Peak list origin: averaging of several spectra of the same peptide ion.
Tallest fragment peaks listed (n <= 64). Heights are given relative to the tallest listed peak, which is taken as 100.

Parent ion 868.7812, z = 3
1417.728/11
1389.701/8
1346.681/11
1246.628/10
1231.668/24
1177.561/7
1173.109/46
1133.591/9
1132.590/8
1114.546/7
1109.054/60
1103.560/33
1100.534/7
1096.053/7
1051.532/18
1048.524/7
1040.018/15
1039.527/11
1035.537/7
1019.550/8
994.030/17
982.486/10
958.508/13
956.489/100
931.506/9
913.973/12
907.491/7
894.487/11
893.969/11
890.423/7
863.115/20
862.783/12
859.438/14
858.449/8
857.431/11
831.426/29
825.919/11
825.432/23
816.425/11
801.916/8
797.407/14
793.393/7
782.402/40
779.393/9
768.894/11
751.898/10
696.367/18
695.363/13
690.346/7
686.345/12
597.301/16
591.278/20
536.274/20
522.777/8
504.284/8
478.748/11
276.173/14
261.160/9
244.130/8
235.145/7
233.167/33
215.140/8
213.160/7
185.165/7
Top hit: LTAQINHLQGHFAEHKKDHHSR (0.99)
Mods: none
Calculated mass: 2603.3218 Da
Share of listed intensity explained: 24%
Backbone bonds with an ion: 13 of 21
Stretches of unproven order: L1-T2, A3-Q4, G10-H11, F12-E14, K17-D18, H20-R22
Peak annotations: [(1103.560, "b19^2+"), (536.274, "y4"), (863.115, "parent-NH3^3+"), (696.367, "y11^2+"), (1040.018, "y17^2+ M+1"), (797.407, "y20^3+"), (913.973, "y15^2+"), (862.783, "parent-H2O^3+"), (1039.527, "y17^2+"), (857.431, "y14^2+"), (982.486, "y16^2+"), (779.393, "y6"), (522.777, "y8^2+"), (215.140, "b2"), (1019.550, "b9"), (793.393, "y13^2+"), (1096.053, "y18^2+"), (907.491, "y7")]

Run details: Species of origin: Escherichia coli. Fragmentation was carried out by HCD.